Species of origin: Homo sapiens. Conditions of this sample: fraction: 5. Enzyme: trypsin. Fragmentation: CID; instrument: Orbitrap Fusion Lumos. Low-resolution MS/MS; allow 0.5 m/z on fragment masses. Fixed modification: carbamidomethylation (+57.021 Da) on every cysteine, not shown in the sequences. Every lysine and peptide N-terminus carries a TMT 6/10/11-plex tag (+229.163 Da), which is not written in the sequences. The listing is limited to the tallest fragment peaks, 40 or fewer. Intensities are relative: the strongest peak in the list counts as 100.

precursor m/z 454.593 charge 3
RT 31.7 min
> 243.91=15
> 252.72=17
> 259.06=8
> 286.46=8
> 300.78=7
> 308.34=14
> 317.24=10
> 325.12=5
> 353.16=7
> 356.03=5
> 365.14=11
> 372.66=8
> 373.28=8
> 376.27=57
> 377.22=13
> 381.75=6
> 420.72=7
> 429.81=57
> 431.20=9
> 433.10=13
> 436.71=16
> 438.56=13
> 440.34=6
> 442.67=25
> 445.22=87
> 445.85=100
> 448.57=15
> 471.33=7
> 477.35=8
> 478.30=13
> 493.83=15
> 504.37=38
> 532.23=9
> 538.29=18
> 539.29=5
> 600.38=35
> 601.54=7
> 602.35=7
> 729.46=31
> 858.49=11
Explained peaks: 376.27 y1 +K, 504.37 y2 +Q, 252.72 y2(2+), 317.24 y3(2+) +E, 381.75 y4(2+) +E, 471.33 b2 +LQ, 600.38 b3 +E, 300.78 b3(2+), 729.46 b4 +E, 365.14 b4(2+), 858.49 b5 +E, 429.81 b5(2+), 493.83 b6(2+) +Q, 372.66 y4-H2O(2+), 420.72 b5-H2O(2+), 448.57 precursor-H2O(3+), 377.22 y1+i, 601.54 b3+i
Hits:
- LQEEEQK (0.60)
- QLEEEQK (0.25)
Precursor neutral mass: 1360.757 Da